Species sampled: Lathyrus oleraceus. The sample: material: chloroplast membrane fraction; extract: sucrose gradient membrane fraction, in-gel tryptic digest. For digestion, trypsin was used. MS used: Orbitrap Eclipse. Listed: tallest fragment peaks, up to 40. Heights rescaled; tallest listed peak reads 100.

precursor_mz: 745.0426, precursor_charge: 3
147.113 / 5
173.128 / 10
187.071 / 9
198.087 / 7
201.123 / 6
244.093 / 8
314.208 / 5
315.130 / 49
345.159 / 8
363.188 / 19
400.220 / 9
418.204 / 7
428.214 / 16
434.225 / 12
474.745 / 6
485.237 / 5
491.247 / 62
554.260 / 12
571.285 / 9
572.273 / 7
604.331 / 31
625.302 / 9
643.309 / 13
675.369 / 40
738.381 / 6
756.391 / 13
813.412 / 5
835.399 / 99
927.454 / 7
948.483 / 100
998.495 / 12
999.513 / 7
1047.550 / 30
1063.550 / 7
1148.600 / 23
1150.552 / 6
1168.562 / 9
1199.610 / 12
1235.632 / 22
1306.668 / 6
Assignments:
ion	m/z
y1	147.113
internal TV-CO	173.128
b2	187.071
internal TV	201.123
internal DQ	244.093
internal TVI	314.208
b3	315.130
internal IC[Carbamidomethyl]A	345.159
y3	363.188
a4	400.220
y8 2+	418.204
b4	428.214
y4	434.225
y9 2+	474.745
b5	485.237
y5	491.247
b6-H2O	554.260
b6	572.273
y6	604.331
b7	643.309
y7	675.369
b8-H2O	738.381
b8	756.391
b9	813.412
y8	835.399
b10	927.454
y9	948.483
b11	998.495
y10	1047.550
y11	1148.600
b13-H2O	1168.562
y12	1235.632
y13	1306.668
Rank 1: ADQIGSALGNASTVIC[Carbamidomethyl]AIGASEK (0.99)
Modifications: carbamidomethylation on C16 | Explained intensity: 92% | Stretches of unproven order: A1-D2, S21-E22